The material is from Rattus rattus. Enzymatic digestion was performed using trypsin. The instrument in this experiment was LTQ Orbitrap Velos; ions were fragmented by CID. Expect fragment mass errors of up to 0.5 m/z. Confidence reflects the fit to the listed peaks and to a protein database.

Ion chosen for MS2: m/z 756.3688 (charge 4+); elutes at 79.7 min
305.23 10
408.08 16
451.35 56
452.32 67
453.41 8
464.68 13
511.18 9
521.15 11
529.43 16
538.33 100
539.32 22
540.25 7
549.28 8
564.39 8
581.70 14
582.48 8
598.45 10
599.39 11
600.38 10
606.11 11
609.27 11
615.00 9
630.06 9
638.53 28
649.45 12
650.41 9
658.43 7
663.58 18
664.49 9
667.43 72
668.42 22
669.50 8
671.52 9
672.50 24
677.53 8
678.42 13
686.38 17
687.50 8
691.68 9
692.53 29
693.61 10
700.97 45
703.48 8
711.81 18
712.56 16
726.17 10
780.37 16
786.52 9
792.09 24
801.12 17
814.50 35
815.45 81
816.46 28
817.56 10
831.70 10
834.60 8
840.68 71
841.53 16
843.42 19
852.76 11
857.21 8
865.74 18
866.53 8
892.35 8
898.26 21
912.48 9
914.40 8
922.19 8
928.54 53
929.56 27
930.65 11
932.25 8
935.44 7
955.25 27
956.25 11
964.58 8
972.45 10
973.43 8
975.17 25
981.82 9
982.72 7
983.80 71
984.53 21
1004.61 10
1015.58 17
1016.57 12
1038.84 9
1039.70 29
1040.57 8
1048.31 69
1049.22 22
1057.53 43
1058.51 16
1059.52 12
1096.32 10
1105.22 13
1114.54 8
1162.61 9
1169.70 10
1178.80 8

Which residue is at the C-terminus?
Lysine, symbol K.

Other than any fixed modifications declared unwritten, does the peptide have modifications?
Yes: an iTRAQ 8-plex tag on the N-terminus, oxidation on M3, oxidation on M15 and an iTRAQ 8-plex tag on K21.

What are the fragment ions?
451.35 -> y1; 538.33 -> y2; 667.43 -> y3; 814.50 -> y4; 1015.58 -> y6; 1162.61 -> y7; 840.68 -> y12^2+; 898.26 -> y13^2+; 955.25 -> y14^2+; 983.80 -> y15^2+; 452.32 -> b1; 686.38 -> b3; 815.45 -> b4; 1057.53 -> b6; 1114.54 -> b7; 700.97 -> b10^2+; 801.12 -> b12^2+; 1004.61 -> b15^2+; 1178.80 -> b18^2+; 649.45 -> y3-H2O; 658.43 -> a3; 928.54 -> y5 or b5; 1048.31 -> y16^2+ or b16^2+; 453.41 -> b1 isotope; 668.42 -> y3 isotope; 687.50 -> b3 isotope; 816.46 -> b4 isotope; 1016.57 -> y6 isotope; 1058.51 -> b6 isotope

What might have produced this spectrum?
[iTRAQ8plex]-FSM[Oxidation]ELEGNDGLSFIM[Oxidation]SNFESK[iTRAQ8plex]
How sure: confident, 99%
Runners-up: none close

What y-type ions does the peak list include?
y1, y2, y3, y4, y6, y7, y12, y13, y14 and y15.

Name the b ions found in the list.
b1, b3, b4, b6, b7, b10, b12, b15 and b18.

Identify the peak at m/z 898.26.
m/z 898.26 corresponds to y13^2+, i.e. the last 13 residues (DGLSFIMSNFESK), charge 2+.

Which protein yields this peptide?
Rho GTPase-activating protein 35 (Arhgap35, P81128, Rattus norvegicus), residues 1013 to 1033; the same sequence is also encoded elsewhere (other genes: 1).